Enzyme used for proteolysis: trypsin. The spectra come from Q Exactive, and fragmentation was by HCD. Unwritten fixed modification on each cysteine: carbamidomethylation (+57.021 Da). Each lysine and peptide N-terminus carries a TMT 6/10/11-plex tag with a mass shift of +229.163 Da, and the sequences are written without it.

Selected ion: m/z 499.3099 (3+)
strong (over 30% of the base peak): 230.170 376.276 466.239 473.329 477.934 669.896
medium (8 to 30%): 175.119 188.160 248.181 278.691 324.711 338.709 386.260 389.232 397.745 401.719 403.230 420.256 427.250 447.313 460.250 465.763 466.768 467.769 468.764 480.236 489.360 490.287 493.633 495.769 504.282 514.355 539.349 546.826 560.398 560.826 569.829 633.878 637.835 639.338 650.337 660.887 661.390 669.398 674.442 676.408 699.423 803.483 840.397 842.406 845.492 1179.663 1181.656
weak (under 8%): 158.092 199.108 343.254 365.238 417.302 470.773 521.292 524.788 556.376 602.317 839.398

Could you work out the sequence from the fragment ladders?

The precursor at m/z 499.3099 with charge 3+ has a neutral mass of 1494.908 Da.

The y series goes from the C-terminus, and its starting value is water plus a proton (19.018):
y1 376.276: +357.258 = K(+229.16)
y2 489.360: +113.084 = L/I
y3 560.398: +71.038 = A
y4 674.442: +114.044 = N
y5 803.483: +129.041 = E
Gap between the last y ion and the whole peptide (MH+): 692.43 = a gap, not read here

In the b series, reading runs from the N-terminus and begins at a proton (1.007):
b1 343.254: +342.247 = L/I with the terminal +229.16
b3 556.376: +213.122 = a gap that fits G + R, or N + V (order open)

Joining the ladders at b 556.376 and y 803.483: 137.06 = H

Partial sequence: L[213.122 Da]HENALK. L is written for L/I.

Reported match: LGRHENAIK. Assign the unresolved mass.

GR weighs 213.123, for the gap of 213.122.
Its calculated mass is 1494.904 Da, and the precursor gives 1494.908.

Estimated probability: 99%
Peak labels: [(376.276, "y(1)"), (489.360, "y(2)"), (560.398, "y(3)"), (674.442, "y(4)"), (803.483, "y(5)"), (470.773, "y(6)++"), (343.254, "b(1)"), (556.376, "b(3)"), (278.691, "b(3)++"), (468.764, "b(6)++"), (504.282, "b(7)++"), (560.826, "b(8)++"), (539.349, "b(3)-NH3"), (676.408, "b(4)-NH3"), (338.709, "b(4)-NH3++"), (403.230, "b(5)-NH3++"), (460.250, "b(6)-NH3++"), (495.769, "b(7)-NH3++"), (493.633, "p-NH3+++"), (230.170, "tag ion")]